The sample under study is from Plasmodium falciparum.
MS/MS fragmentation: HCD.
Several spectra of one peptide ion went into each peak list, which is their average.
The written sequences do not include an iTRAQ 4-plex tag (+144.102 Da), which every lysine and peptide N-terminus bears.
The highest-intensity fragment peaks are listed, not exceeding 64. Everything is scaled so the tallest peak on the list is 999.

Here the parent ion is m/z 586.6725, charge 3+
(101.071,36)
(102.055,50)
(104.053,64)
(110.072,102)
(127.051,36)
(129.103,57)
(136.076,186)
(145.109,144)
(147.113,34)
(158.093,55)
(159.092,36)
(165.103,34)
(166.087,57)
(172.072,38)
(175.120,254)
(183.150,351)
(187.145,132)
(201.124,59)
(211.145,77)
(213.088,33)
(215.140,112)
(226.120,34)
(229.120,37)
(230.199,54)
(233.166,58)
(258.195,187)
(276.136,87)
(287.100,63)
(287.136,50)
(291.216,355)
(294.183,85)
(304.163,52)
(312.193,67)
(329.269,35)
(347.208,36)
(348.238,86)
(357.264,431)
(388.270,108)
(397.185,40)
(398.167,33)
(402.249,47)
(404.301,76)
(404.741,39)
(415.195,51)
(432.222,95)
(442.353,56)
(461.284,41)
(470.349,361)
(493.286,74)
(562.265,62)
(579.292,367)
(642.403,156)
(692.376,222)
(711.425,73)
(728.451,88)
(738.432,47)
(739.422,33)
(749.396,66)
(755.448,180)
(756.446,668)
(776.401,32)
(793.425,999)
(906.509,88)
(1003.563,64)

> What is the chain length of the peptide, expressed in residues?
14 residues long.

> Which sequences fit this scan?
LVINGNPITIFQER
Posterior probability: 0.99
Lower-ranked matches: none found

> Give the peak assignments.
101.071 is immonium Q; 102.055 is immonium E; 145.109 is intact tag; 158.093 is y(1)-NH3; 172.072 is int(NG); 175.120 is y(1); 183.150 is int(PI-CO); 187.145 is int(IT-CO); 211.145 is int(PI); 215.140 is int(IT); 230.199 is a(1); 258.195 is b(1); 276.136 is int(FQ); 287.136 is y(2)-NH3; 294.183 is int(PIT-H2O); 304.163 is y(2); 312.193 is int(PIT); 329.269 is a(2); 357.264 is b(2); 415.195 is y(3)-NH3; 432.222 is y(3); 442.353 is a(3); 470.349 is b(3); 562.265 is y(4)-NH3; 579.292 is y(4); 692.376 is y(5); 738.432 is b(6)-NH3; 776.401 is y(6)-NH3; 793.425 is y(6); 906.509 is y(7); 1003.563 is y(8)